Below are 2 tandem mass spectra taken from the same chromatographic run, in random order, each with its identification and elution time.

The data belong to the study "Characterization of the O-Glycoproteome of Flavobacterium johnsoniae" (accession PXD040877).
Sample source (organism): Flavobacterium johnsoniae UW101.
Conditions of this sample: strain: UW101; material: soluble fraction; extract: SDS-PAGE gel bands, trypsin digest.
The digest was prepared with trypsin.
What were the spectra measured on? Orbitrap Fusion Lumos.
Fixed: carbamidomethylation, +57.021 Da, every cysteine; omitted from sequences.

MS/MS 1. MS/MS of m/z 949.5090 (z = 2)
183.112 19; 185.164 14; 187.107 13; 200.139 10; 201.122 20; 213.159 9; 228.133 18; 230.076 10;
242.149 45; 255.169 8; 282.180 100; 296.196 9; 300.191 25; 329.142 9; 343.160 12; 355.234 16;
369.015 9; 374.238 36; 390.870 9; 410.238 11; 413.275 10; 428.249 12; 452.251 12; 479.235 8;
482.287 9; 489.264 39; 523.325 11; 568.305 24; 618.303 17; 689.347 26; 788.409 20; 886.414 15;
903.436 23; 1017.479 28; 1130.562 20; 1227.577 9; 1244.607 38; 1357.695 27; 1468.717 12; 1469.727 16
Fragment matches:
374.238 y3 +NLK
489.264 y4 +N[Deamidated]
618.303 y5 +E
689.347 y6 +A
788.409 y7 +V
903.436 y8 +D
1017.479 y9 +N
1130.562 y10 +L
1244.607 y11 +N
1357.695 y12 +L
201.122 b2 +IS
300.191 b3 +V
413.275 b4 +I
886.414 y8-NH3
1227.577 y11-NH3
1468.717 y13-NH3
183.112 b2-H2O
282.180 b3-H2O
523.325 b5-H2O
185.164 VI-CO internal
187.107 SV internal
200.139 LN-CO internal
213.159 VI internal
228.133 LN internal
230.076 ND internal
242.149 IQ internal
329.142 NDV internal
343.160 LND internal
355.234 IQL internal
428.249 SVIQ internal
1469.727 y13-NH3 isotope
Best candidate: ISVIQLNLNDVAEN[Deamidated]NLK
Posterior probability: 95%
Retention time: 41.1 min

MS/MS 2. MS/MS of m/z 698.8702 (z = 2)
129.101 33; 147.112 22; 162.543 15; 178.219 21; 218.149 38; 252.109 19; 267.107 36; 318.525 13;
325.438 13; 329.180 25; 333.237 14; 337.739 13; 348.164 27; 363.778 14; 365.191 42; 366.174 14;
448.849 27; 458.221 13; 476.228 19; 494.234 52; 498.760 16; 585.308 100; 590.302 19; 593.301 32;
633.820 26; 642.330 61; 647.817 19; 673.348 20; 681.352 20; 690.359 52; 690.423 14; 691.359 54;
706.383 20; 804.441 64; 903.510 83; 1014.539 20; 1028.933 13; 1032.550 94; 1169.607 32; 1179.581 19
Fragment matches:
147.112 y1 +K
218.149 y2 +A
476.228 y4 +EE
691.359 y6 +SK
804.441 y7 +L
903.510 y8 +V
1032.550 y9 +E
1169.607 y10 +H
585.308 y10²⁺
642.330 y11²⁺ +N
365.191 b3 +INH
494.234 b4 +E
593.301 b5 +V
706.383 b6 +L
590.302 b10²⁺
129.101 y1-H2O
329.180 y3-H2O
458.221 y4-H2O
673.348 y6-H2O
1014.539 y9-H2O
633.820 y11-NH3²⁺
348.164 b3-NH3
690.359 precursor-NH3²⁺
252.109 NH internal
267.107 HE internal
366.174 HEV internal
Best candidate: INHEVLSKEEAK
Posterior probability: 99%
Retention time: 19.4 min